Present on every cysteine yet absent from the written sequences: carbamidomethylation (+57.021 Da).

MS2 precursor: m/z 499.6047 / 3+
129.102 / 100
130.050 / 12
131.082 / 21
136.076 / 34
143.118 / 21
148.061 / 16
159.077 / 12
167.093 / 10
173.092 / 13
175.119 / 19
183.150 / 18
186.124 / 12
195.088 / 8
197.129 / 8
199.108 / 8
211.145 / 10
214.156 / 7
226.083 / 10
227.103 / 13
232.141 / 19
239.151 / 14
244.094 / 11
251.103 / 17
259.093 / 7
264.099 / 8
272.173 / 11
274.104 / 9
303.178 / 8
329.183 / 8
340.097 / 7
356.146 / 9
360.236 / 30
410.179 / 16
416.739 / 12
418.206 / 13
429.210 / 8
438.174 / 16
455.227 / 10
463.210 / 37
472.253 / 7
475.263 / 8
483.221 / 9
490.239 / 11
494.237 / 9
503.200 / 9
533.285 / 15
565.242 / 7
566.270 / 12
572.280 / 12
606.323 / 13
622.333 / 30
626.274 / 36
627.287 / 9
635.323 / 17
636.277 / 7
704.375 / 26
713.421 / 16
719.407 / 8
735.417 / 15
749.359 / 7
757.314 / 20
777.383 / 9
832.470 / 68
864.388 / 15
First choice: VKNEGHPLFDGRK
Confidence: high
Modifications: none
Chemical formula: C66H105N21O19
Calculated monoisotopic mass: 1495.7896 Da
Mass error: +1.8 ppm
Bonds covered: 6 of 12
Source protein: ATP synthase gamma chain (atpG, Q8RGE1)
Location: 60-72
Protein's organism: Fusobacterium nucleatum
Stretches of unproven order: V1-K2, N3-H6, G11-K13
Peak assignments:
129.10  y1-H2O
211.15  b2-NH3
360.24  y3
416.74  y7++
475.26  y4
622.33  y5
635.32  y11++
735.42  y6
832.47  y7
Another precursor seems to contribute: VRYNTDDKPEEE, charge 3, m/z 498.90; its peaks: y1 148.06, y4 503.20, b4 533.29, b6 749.36, b7 864.39

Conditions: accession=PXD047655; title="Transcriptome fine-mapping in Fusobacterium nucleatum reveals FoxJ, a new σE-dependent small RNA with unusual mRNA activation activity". In terms of species, the sample is from Fusobacterium nucleatum subsp. nucleatum ATCC 23726. The study maps transcript 5' and 3' ends in Fusobacterium nucleatum and characterises FoxJ, a sigma E-dependent small RNA. Proteomics compared cells overexpressing FoxJ from a plasmid with empty-plasmid controls, by analysis of an excised SDS gel band and by label-free total proteome analysis. Experimental condition: strain: ATCC 23726; material: cells; genome: NZ_CP028109.1. Peptides were produced with trypsin as the protease. Measured on Orbitrap Fusion (HCD).